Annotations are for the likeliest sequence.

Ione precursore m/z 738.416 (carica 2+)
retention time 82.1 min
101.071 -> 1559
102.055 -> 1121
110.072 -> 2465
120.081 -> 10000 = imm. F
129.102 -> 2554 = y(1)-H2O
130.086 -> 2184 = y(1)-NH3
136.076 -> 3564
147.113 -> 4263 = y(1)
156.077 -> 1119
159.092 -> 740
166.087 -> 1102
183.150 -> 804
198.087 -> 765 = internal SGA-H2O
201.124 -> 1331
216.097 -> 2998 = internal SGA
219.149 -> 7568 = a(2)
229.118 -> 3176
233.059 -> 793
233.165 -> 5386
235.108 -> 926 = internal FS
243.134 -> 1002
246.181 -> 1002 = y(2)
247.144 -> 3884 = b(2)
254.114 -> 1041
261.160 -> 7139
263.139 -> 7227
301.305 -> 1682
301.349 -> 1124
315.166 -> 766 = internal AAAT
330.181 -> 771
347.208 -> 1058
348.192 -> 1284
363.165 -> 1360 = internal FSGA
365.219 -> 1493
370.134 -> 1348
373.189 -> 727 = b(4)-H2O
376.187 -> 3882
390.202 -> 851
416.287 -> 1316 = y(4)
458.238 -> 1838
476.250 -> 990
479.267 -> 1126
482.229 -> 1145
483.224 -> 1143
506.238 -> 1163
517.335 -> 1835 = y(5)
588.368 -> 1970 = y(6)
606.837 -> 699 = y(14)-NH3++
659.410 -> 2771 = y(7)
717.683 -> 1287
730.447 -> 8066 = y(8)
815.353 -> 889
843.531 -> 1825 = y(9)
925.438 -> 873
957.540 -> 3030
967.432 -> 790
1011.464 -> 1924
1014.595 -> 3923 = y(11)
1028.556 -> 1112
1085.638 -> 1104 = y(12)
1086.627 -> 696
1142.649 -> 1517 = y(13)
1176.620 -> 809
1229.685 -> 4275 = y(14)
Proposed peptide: VFSGAGNIAAATGLVK
Posterior probability: 99%
Formula: C66H110N18O20 | Theoretical neutral mass: 1474.8144 Da | Bond coverage: 12 of 15 | Protein match: Beta-synuclein (Sncb, Q91ZZ3) | Protein positions: 69-84 | Observed mass: 1474.817 Da | Cleavage: one end was not made by the enzyme | Residues the ladder does not order: V1-F2, G6-N7, G13-L14

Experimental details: The sample was prepared from Mus musculus. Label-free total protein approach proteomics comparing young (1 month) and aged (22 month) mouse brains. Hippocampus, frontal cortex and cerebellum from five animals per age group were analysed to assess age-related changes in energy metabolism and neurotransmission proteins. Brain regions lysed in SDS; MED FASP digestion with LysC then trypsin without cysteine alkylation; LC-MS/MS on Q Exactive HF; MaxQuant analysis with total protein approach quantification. Recorded for this sample: strain: C57BL/10J; extract: SDS lysate, MED FASP LysC and trypsin digest. Protease used: trypsin. Fragmentation by HCD; spectra measured on Q Exactive HF.